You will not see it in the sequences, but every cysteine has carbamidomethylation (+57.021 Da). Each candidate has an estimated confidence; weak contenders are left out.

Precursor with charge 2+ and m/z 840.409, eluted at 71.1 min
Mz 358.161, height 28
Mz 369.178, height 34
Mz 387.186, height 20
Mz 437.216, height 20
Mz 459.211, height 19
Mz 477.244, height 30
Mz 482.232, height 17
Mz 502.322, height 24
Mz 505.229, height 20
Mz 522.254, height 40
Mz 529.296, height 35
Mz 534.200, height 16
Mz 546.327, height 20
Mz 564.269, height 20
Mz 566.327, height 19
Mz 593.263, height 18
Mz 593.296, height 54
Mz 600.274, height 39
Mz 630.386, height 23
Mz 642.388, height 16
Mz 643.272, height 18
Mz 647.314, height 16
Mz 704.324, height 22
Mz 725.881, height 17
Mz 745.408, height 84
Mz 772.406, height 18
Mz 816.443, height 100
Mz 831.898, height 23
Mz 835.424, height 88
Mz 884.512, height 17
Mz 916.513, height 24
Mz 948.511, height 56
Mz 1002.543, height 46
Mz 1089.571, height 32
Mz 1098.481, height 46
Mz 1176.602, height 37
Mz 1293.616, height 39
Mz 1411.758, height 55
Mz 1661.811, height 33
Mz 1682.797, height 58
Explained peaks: 522.254 y4, 593.296 y5, 835.424 y7, 948.511 y8, 1293.616 y11, 647.314 y11++, 387.186 b4, 505.229 y4-NH3, 529.296 y5-CH4SO, 884.512 y8-CH4SO, 369.178 b4-H2O, 831.898 prec-NH3++, 358.161 internal-DEL, 459.211 internal-TDEL
ID: AVSETDELELADLM(+15.99)K - 90%
Chemical formula: C70H118N16O29S
Share of listed intensity explained: 36%
Backbone bonds with an ion: 5 of 14
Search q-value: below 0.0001
Protein: Eukaryotic translation initiation factor 2 subunit alpha (tif211, P56286)
Location: 271-285
Precursor neutral mass: 1678.803 Da
Residues the ladder does not order: A1-E4, T5-E7, E9-L10, D12-K15

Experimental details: The specimen is from Schizosaccharomyces pombe 927. Conditions of this sample: material: mitochondria; extract: anti-cMyc immunoprecipitate. For digestion, trypsin was used. Acquisition was done on timsTOF Pro.